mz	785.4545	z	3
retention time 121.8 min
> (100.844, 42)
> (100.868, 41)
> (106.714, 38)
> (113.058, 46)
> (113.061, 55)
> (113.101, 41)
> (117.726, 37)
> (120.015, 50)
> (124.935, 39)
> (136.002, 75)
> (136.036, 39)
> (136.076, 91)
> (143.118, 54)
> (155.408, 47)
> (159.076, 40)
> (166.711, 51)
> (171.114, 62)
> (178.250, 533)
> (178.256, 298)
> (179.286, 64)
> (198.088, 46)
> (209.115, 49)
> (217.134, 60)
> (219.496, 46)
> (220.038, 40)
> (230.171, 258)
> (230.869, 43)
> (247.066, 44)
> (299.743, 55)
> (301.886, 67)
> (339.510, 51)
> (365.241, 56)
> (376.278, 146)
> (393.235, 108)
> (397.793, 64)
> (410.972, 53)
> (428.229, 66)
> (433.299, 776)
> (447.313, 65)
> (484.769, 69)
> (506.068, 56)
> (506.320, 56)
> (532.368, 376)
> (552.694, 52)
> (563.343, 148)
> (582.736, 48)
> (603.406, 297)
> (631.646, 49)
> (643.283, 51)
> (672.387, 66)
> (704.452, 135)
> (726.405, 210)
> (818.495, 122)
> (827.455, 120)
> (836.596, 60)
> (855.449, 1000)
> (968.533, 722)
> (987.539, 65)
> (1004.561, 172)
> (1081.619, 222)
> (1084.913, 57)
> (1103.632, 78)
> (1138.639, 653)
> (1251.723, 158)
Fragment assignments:
  376.278 y1 +K(+229.16)
  433.299 y2 +G
  532.368 y3 +V
  603.406 y4 +A
  704.452 y5 +T
  818.495 y6 +N
  1004.561 y8 +GE
  1103.632 y9 +V
  393.235 b1 +(+229.16)-Y
  506.320 b2 +L
  563.343 b3 +G
  726.405 b4 +Y
  855.449 b5 +E
  968.533 b6 +I
  1081.619 b7 +L
  1138.639 b8 +G
  1251.723 b9 +I
  987.539 y8-17
  365.241 a1
  827.455 a5
  143.118 LG-28 internal
  171.114 LG internal
  136.076 Y immonium
  230.171 whole tag
Peptide: (+229.16)-YLGYEILGIVGENTAVGK(+229.16) (confidence 0.99)
Formula: C103[13C]8H178N22[15N]2O31
Theoretical neutral mass: 2353.3299 Da
Mass error: +5.0 ppm
Share of listed intensity explained: 69%
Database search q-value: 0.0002
Observed mass: 2353.342 Da

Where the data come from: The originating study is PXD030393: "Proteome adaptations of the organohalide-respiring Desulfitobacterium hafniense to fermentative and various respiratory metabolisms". Taxon: Desulfitobacterium hafniense DCB-2. Recorded for this sample: strain: DCB-2; material: cells; extract: OFF-Gel peptide fraction; fraction: 02. The protease used was trypsin. The peptide ions were fragmented by HCD; the mass spectrometer was Orbitrap Fusion Lumos.